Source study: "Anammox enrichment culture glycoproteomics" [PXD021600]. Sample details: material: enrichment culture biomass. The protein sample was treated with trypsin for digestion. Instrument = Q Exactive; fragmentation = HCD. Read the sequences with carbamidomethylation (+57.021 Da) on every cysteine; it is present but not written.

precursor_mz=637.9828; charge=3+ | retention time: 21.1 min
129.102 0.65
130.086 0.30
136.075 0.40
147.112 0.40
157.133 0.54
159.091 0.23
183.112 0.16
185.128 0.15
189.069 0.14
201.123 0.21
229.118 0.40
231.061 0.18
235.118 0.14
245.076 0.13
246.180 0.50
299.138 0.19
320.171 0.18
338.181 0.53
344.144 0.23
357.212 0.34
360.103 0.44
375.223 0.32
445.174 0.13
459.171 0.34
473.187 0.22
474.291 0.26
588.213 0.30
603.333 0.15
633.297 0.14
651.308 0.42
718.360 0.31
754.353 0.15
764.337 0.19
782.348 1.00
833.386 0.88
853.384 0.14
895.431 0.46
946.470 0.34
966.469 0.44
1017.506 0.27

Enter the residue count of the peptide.
Residue count: 17.

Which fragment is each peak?
147.112 is y1 +K; 246.180 is y2 +V; 375.223 is y3 +E; 474.291 is y4 +V; 603.333 is y5 +E; 718.360 is y6 +D; 833.386 is y7 +D; 946.470 is y8 +I; 1017.506 is y9 +A; 201.123 is b2 +IS; 338.181 is b3 +H; 651.308 is b6 +PSE; 782.348 is b7 +M; 895.431 is b8 +L; 966.469 is b9 +A; 129.102 is y1-H2O; 130.086 is y1-NH3; 357.212 is y3-H2O; 183.112 is b2-H2O; 320.171 is b3-H2O; 633.297 is b6-H2O; 764.337 is b7-H2O; 754.353 is a7; 157.133 is internal LA-CO; 185.128 is internal LA; 229.118 is internal ID; 231.061 is internal DD; 235.118 is internal HP; 245.076 is internal DE; 344.144 is internal IDD; 360.103 is internal DDE; 445.174 is internal PSEM; 459.171 is internal DDEV; 473.187 is internal IDDE

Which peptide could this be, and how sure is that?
{"ISHPSEMLAIDDEVEVK": "near certain"}

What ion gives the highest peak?
At m/z 782.348: b7, corresponding to the first 7 residues (ISHPSEM), charge 1+.

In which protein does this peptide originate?
30S ribosomal protein S1 (rpsA, Q1PZV8, Kuenenia stuttgartiensis), residues 255 to 271 (shared; other genes: 1).